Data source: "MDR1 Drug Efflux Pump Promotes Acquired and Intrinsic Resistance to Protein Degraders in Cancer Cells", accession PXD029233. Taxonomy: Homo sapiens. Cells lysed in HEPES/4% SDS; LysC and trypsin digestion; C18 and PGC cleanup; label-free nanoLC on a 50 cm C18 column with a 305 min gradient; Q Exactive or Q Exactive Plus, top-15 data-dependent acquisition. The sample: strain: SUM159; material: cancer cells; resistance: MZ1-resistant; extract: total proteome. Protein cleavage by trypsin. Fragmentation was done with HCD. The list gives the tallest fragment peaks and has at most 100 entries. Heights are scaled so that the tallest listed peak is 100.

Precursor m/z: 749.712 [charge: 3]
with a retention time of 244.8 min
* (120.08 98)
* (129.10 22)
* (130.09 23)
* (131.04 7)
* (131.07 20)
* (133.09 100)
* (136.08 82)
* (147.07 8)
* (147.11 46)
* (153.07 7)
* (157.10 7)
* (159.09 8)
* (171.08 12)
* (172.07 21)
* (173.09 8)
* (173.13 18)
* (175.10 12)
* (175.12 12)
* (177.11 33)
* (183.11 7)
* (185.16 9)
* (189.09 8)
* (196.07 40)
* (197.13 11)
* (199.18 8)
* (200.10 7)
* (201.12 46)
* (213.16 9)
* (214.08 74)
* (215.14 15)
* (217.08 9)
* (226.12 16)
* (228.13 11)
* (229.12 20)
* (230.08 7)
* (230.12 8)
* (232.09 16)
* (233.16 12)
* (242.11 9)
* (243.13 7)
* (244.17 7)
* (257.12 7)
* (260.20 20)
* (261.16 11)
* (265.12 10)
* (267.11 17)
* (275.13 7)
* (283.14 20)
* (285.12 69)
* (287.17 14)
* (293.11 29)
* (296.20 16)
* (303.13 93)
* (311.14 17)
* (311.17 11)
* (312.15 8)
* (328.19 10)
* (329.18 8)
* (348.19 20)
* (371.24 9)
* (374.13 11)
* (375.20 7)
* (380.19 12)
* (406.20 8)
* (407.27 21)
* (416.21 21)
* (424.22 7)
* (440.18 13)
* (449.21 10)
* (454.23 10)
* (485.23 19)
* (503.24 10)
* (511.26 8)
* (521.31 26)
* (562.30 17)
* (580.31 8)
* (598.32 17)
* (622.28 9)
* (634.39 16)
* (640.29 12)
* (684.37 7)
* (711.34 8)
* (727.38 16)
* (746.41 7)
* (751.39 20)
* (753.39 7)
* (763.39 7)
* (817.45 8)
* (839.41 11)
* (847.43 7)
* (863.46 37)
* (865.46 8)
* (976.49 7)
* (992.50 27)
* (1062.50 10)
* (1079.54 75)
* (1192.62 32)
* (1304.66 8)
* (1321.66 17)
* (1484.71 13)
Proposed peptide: [+43.0058]-STAISLFYELSENDLNFIK
Estimated probability: 90%
Formula: C102H155N23O34 | Intensity explained: 64% | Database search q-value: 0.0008 | Protein: Elongation factor 2 (EEF2, P13639)
Interpreted peaks:
120.08	immonium F
129.10	y1-H2O
130.09	y1-NH3
131.04	b1
136.08	immonium Y
147.11	y1
173.09	internal-TA
173.13	internal-IS-CO
183.11	internal-IS-H2O
189.09	internal-SE-CO
201.12	internal-IS
214.08	b2-H2O
215.14	internal-EL-CO
217.08	internal-SE
228.13	internal-LN
229.12	internal-DL
230.08	internal-ND
232.09	b2
243.13	internal-EL
260.20	y2
261.16	y4 2+
265.12	internal-YE-CO
275.13	a3
283.14	internal-FY-CO
285.12	b3-H2O
293.11	internal-YE
303.13	b3
311.14	internal-FY
348.19	internal-SLF
375.20	internal-LNF
407.27	y3
416.21	b4
424.22	internal-LFY
440.18	internal-FYE
485.23	b5-H2O
503.24	b5
511.26	internal-SLFY
521.31	y4
598.32	b6-H2O
634.39	y5
763.39	b7
863.46	y7
992.50	y8
1062.50	y9-NH3
1079.54	y9
1192.62	y10
1321.66	y11
1484.71	y12